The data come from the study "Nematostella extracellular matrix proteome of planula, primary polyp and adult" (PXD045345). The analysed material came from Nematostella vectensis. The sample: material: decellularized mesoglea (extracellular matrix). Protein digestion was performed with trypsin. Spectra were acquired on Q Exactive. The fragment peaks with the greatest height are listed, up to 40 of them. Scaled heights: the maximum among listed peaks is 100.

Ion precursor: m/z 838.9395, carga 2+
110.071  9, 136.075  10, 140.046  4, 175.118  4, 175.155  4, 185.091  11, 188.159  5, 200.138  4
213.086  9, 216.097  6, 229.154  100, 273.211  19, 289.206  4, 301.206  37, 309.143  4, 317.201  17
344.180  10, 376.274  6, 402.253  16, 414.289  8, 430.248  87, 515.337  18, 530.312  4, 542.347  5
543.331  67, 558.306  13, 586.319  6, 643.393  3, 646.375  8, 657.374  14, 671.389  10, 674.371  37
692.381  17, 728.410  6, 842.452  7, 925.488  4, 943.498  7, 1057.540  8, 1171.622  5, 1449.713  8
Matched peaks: 229.15: y2 +PL; 344.18: y3 +D; 317.20: b1 +(+229.16)-S; 558.31: b4 +PGS; 671.39: b5 +L; 728.41: b6 +G; 842.45: b7 +N; 943.50: b8 +T; 1057.54: b9 +N; 925.49: b8-18; 289.21: a1; 530.31: a4; 643.39: a5; 136.08: imm Y
Proposed peptide: (+229.16)-SPGSLGNTNLYDPL
Estimated confidence: confident
Competing matches: none
Formula: C71[13C]4H118N17[15N]O25
Calculated mass: 1675.8620 Da
Error: +1.5 ppm
Bond coverage: 9 of 13
Taxon: Nematostella vectensis
Measured neutral mass: 1675.864 Da
Specificity: one end was not made by the enzyme
Residues whose order the peaks leave open: P2-S4, L10-Y11, P13-L14